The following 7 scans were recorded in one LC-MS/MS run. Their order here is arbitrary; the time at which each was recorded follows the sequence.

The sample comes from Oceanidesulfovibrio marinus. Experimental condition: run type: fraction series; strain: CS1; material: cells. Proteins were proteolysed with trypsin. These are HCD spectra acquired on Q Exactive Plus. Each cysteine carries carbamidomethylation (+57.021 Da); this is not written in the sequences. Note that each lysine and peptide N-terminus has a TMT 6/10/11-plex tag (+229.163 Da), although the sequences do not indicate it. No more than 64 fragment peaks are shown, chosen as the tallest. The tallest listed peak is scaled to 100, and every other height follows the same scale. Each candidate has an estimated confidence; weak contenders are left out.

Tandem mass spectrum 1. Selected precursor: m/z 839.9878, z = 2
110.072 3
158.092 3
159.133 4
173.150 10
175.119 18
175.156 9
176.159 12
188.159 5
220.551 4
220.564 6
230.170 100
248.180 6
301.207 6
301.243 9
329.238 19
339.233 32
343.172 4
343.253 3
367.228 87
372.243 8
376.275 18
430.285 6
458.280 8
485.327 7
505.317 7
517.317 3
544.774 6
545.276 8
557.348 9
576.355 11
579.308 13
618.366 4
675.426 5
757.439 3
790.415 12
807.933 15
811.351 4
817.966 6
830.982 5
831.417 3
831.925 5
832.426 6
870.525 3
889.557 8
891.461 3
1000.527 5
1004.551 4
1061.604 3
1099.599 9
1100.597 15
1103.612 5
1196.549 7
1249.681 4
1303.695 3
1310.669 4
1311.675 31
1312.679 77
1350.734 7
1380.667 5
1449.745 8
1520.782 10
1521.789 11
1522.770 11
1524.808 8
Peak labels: y1+ (376.275) | y2+ (505.317) | y3+ (576.355) | y4+ (675.426) | y6+ (889.557) | y8+ (1061.604) | y10+ (1249.681) | y11+ (1350.734) | b1+ (329.238) | b2+ (430.285) | b3+ (517.317) | b4+ (618.366) | b6+ (790.415) | b7+ (891.461) | b8+ (1004.551) | b9+ (1103.612) | b11+ (1303.695) | a1+ (301.243) | p-H2O++ (830.982) | tag ion (230.170)
Best candidate: VTSTGDTLVAEK
Est. probability: 0.99
RT: 30.5 min

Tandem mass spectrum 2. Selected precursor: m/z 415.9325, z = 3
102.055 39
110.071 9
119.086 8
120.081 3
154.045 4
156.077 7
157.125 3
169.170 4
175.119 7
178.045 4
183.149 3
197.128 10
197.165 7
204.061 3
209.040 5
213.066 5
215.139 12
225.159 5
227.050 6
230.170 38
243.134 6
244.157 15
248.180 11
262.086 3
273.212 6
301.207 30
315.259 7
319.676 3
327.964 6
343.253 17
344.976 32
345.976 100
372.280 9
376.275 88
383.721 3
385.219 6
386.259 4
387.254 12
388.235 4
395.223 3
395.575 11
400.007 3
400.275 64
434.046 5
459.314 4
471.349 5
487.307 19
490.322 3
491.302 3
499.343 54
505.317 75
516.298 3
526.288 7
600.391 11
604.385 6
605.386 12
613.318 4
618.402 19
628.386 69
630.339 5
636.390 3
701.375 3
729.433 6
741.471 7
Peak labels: y1+ (376.275) | y2+ (505.317) | y3+ (618.402) | b1+ (301.207) | b2+ (400.275) | b3+ (499.343) | b4+ (628.386) | b5+ (741.471) | y2-H2O+ (487.307) | y2-H2O++ (244.157) | y3-H2O+ (600.391) | y4-H2O+ (729.433) | a1+ (273.212) | a2+ (372.280) | a3+ (471.349) | internal-EL-CO (215.139) | internal-EL (243.134) | imm E (102.055) | tag ion (230.170)
Best candidate: AVVELEK
Est. probability: 0.99
RT: 32.8 min

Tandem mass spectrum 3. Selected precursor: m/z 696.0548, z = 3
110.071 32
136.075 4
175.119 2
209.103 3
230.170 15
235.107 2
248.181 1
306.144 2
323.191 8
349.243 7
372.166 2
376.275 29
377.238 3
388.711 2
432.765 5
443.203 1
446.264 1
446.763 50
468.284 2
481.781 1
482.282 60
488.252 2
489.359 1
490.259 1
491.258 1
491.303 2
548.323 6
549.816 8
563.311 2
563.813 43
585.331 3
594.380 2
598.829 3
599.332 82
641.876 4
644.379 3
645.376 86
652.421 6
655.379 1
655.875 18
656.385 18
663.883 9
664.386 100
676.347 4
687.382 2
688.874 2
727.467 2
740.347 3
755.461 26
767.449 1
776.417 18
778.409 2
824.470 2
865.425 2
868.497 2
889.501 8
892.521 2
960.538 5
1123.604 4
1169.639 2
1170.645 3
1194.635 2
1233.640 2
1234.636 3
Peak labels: y1+ (376.275) | y2+ (491.303) | y3+ (548.323) | y4+ (645.376) | y4++ (323.191) | y5+ (776.417) | y5++ (388.711) | y6+ (889.501) | y7+ (960.538) | y8+ (1123.604) | y9+ (1194.635) | b6+ (755.461) | b7+ (892.521) | b7++ (446.763) | b8++ (482.282) | b9++ (563.813) | b10++ (599.332) | b11++ (655.875) | a6+ (727.467) | internal-HA (209.103) | internal-AY (235.107) | internal-AYA (306.144) | internal-HAY (372.166) | internal-HAYA (443.203) | imm H (110.071) | imm Y (136.075) | tag ion (230.170)
Best candidate: INAGAVHAYALMPGDK
Est. probability: 0.99
Likely interfering peptide: FM[Oxidation]TDYLK (2+, m/z 696.39): y2+ (489.359) | y3+ (652.421) | b4+ (740.347) | y4+ (767.449) | y5+ (868.497)
RT: 38.1 min

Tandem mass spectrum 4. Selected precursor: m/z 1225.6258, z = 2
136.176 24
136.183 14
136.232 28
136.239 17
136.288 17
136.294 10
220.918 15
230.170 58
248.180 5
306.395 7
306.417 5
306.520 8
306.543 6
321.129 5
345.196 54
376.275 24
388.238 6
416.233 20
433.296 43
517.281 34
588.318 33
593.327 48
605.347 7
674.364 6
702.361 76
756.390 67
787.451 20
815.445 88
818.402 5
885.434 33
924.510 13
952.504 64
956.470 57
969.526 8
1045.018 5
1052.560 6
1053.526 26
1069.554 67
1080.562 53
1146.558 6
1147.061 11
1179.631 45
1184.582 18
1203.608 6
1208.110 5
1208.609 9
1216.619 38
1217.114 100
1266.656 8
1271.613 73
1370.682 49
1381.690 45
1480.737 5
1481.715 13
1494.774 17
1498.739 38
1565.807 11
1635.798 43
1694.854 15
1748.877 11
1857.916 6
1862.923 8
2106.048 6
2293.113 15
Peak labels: y1+ (376.275) | y2+ (433.296) | y3+ (593.327) | y4+ (756.390) | y5+ (885.434) | y6+ (956.470) | y7+ (1069.554) | y8+ (1184.582) | y9+ (1271.613) | y10+ (1370.682) | y11+ (1498.739) | y12+ (1635.798) | y12++ (818.402) | y13+ (1748.877) | y14+ (1862.923) | y17+ (2106.048) | y17++ (1053.526) | b1+ (345.196) | b2+ (416.233) | b3+ (517.281) | b4+ (588.318) | b5+ (702.361) | b6+ (815.445) | b7+ (952.504) | b8+ (1080.562) | b9+ (1179.631) | b10+ (1266.656) | b11+ (1381.690) | b12+ (1494.774) | b13+ (1565.807) | b14+ (1694.854) | b15+ (1857.916) | y11-H2O+ (1480.737) | y11-NH3+ (1481.715) | y17-NH3++ (1045.018) | a2+ (388.238) | a5+ (674.364) | a6+ (787.451) | a7+ (924.510) | a8+ (1052.560) | p-H2O++ (1216.619) | p-NH3++ (1217.114) | tag ion (230.170)
Best candidate: DATANLHQVSDIAEYCGK
Est. probability: 0.99
RT: 32.8 min

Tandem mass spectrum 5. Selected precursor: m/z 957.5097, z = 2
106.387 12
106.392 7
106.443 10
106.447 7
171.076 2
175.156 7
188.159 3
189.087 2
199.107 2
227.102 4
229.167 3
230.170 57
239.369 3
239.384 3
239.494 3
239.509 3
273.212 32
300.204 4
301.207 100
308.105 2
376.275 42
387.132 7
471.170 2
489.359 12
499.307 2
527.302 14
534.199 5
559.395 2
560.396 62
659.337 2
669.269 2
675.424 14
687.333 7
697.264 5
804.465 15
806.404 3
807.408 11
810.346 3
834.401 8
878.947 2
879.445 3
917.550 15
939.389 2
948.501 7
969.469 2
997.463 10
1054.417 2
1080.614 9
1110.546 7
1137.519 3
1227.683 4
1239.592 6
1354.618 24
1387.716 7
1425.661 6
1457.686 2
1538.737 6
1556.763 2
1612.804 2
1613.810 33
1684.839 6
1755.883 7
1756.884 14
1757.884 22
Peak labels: y1+ (376.275) | y2+ (489.359) | y3+ (560.396) | y4+ (675.424) | y5+ (804.465) | y6+ (917.550) | y7+ (1080.614) | y8+ (1227.683) | y9+ (1387.716) | y11+ (1613.810) | y11++ (807.408) | b1+ (301.207) | b3+ (527.302) | b4+ (687.333) | b5+ (834.401) | b6+ (997.463) | b7+ (1110.546) | b8+ (1239.592) | b9+ (1354.618) | b10+ (1425.661) | b11+ (1538.737) | a1+ (273.212) | a3+ (499.307) | a4+ (659.337) | a5+ (806.404) | a6+ (969.469) | p-H2O++ (948.501) | internal-PE-CO (199.107) | internal-PE (227.102) | internal-CF (308.105) | internal-PEC (387.132) | internal-CFY (471.170) | internal-PECF (534.199) | internal-PECFY (697.264) | internal-PECFYI (810.346) | tag ion (230.170)
Best candidate: APECFYIEDALK
Est. probability: 0.99
RT: 47.9 min

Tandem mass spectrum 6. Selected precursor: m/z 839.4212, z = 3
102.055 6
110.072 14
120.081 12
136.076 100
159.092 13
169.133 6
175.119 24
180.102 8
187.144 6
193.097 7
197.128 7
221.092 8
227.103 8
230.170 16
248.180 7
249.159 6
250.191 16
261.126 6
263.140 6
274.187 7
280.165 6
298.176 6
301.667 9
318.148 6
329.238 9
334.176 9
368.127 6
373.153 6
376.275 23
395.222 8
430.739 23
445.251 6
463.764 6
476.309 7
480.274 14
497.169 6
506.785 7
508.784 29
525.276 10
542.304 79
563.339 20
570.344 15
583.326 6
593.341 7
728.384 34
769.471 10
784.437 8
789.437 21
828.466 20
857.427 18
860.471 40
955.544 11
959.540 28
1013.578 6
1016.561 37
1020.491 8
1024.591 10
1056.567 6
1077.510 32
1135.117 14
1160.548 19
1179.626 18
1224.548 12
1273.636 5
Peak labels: y1+ (175.119) | y2+ (274.187) | y4+ (445.251) | y5+ (542.304) | y6+ (728.384) | y7+ (857.427) | y8+ (1020.491) | y9+ (1077.510) | y10+ (1224.548) | b1+ (329.238) | b2+ (476.309) | b3+ (563.339) | b5+ (789.437) | b6+ (860.471) | b7+ (959.540) | b8+ (1016.561) | b9+ (1179.626) | y5-NH3+ (525.276) | y5-NH3++ (263.140) | y10-CH4SO+ (1160.548) | y11-CH4SO+ (1273.636) | internal-GY-CO (193.097) | internal-GY (221.092) | internal-PE (227.103) | internal-LM[Oxidation] (261.126) | internal-LM[Oxidation]G (318.148) | internal-GYL (334.176) | internal-M[Oxidation]GY (368.127) | internal-M[Oxidation]GYE (497.169) | imm E (102.055) | imm F (120.081) | imm Y (136.076) | imm W (159.092) | tag ion (230.170)
Best candidate: VFSPEAVGYLM[Oxidation]GYEWPGNVR
Est. probability: 0.99
RT: 54.6 min

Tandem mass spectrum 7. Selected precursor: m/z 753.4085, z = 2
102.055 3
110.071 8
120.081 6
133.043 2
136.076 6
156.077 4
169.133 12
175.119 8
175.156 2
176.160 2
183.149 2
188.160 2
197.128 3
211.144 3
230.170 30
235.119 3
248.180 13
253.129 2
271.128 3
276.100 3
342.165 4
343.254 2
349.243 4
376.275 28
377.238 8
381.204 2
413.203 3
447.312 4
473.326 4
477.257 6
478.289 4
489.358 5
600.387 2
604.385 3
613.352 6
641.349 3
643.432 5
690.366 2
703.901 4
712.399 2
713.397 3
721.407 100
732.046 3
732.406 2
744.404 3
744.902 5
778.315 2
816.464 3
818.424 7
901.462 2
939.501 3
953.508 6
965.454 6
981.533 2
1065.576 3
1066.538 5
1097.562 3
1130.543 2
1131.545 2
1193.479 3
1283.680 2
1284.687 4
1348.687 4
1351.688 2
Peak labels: y1+ (376.275) | b1+ (377.238) | b2+ (478.289) | b3+ (641.349) | b5+ (901.462) | b7+ (1130.543) | y7-CH4SO+ (1065.576) | b7-CH4SO+ (1066.538) | a1+ (349.243) | a3+ (613.352) | p-CH4SO++ (721.407) | p-H2O++ (744.404) | p-NH3++ (744.902) | imm F (120.081) | imm Y (136.076) | tag ion (230.170) | b7+ 13C (1131.545)
Best candidate: FTYM[Oxidation]LNDK
Est. probability: 0.99
RT: 37.2 min